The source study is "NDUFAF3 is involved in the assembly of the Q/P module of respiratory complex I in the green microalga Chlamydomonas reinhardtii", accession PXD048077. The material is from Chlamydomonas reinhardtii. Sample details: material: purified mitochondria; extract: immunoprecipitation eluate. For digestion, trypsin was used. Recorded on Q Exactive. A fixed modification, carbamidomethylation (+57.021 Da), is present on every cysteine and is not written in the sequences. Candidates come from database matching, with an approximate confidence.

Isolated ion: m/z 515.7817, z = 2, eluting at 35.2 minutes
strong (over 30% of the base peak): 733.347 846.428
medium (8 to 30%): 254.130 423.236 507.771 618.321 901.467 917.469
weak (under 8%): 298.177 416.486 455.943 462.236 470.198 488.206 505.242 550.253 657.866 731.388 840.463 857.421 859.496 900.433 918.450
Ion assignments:
y(4): 505.242
y(5) +L: 618.321
y(6) +D: 733.347
y(7) +L: 846.428
y(8) +A: 917.469
y(4)-NH3: 488.206
Proposed sequence: LALDLNTDR (prob. 0.99)
PTMs: none
Cleavages seen: 5 of 8
Source protein: Uncharacterized protein (CHLRE_09g390604v5, A0A2K3DDJ6)
Taxon: Chlamydomonas reinhardtii
Precursor neutral mass: 1029.549 Da